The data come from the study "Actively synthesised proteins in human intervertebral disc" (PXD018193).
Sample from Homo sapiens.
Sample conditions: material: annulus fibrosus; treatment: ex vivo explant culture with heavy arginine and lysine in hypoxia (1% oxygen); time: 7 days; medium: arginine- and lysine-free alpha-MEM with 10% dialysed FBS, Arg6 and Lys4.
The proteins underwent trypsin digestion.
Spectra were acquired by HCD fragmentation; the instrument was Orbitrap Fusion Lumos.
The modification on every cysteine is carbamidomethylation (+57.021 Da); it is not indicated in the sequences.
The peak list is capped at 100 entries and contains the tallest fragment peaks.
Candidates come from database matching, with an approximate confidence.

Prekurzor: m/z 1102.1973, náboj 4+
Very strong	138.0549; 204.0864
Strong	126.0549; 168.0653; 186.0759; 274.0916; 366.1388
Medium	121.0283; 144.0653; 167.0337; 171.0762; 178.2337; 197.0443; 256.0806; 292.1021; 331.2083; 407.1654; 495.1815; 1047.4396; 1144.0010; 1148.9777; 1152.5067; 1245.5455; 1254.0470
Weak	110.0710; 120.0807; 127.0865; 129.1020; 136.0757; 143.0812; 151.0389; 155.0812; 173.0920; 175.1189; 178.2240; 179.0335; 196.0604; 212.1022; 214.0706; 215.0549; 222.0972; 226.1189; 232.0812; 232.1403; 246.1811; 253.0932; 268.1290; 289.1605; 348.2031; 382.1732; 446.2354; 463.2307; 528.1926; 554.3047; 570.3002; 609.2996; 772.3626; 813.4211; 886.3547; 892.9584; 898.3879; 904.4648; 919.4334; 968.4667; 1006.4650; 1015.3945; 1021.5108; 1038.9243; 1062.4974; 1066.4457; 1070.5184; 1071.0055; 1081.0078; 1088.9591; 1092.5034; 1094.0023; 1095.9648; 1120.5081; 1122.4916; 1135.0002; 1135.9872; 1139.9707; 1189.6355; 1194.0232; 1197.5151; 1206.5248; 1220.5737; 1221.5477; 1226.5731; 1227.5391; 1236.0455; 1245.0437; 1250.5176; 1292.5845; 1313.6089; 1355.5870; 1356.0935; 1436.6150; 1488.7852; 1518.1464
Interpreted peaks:
* 175.1189 = y1 +R
* 232.1403 = y2 +G
* 331.2083 = y3 +V
* 446.2354 = y4 +D
* 609.2996 = y5 +Y
* 772.3626 = y6 +Y
* 919.4334 = y7 +F
* 1006.4650 = y8 +S
* 1120.5081 = y9 +N
* 1221.5477 = y10 +T
* 1292.5845 = y11 +A
* 1047.4396 = y17^2+
* 1095.9648 = y18^2+ +P
* 348.2031 = b3 +LPH
* 463.2307 = b4 +D
* 898.3879 = b7 +CFQ
* 1038.9243 = y17-NH3^2+
* 1066.4457 = b9-NH3
* 138.0549 = HexNAc fragment oxonium
* 144.0653 = HexNAc fragment oxonium
* 168.0653 = HexNAc-2H2O oxonium
* 186.0759 = HexNAc-H2O oxonium
* 204.0864 = HexNAc oxonium
* 366.1388 = HexHexNAc oxonium
* 528.1926 = Hex2HexNAc oxonium
* 1152.5067 = Y0^2+
* 1254.0470 = Y1^2+
* 1355.5870 = Y2^2+
* 1436.6150 = Y3^2+
* 155.0812 = int. AT-H2O
* 173.0920 = int. AT
* 253.0932 = int. HD
* 110.0710 = imm(H)
* 120.0807 = imm(F)
* 136.0757 = imm(Y)
* 1356.0935 = Y2^2+ isotope
Call: LPHDCFQNATNSFYYDVGR plus an N-glycan near 2102 Da; its composition is open, probability 0.90
Precursor neutral mass: 4404.760 Da